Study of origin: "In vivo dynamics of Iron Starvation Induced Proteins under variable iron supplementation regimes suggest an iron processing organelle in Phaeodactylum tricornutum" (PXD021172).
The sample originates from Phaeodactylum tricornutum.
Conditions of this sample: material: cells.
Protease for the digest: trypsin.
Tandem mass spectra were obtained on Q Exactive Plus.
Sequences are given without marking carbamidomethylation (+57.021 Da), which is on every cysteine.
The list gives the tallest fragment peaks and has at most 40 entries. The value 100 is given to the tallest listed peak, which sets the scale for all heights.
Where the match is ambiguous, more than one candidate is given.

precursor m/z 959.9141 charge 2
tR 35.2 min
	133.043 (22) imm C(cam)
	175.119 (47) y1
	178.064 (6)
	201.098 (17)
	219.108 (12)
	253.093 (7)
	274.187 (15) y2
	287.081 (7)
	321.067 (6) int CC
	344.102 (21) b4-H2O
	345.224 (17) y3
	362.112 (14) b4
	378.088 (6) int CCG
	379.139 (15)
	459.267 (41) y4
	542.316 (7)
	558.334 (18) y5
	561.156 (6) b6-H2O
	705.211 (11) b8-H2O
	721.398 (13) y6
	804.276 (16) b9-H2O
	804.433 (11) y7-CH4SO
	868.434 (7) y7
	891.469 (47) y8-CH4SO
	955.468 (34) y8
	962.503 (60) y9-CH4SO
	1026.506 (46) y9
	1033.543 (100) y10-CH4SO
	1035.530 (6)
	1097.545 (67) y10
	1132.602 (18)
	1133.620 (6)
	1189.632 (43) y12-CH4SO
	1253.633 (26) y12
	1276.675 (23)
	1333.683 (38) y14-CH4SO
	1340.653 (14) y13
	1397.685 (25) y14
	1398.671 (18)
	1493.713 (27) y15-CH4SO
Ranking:
1. GGSCCGSGVAASM[Oxidation]YVNAVR, firm, 99%
Molecular formula: C75H123N25O28S3 | Monoisotopic mass: 1917.8132 Da | Matched intensity: 85% | Bond coverage: 14 of 18 | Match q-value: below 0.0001 | Observed mass: 1917.814 Da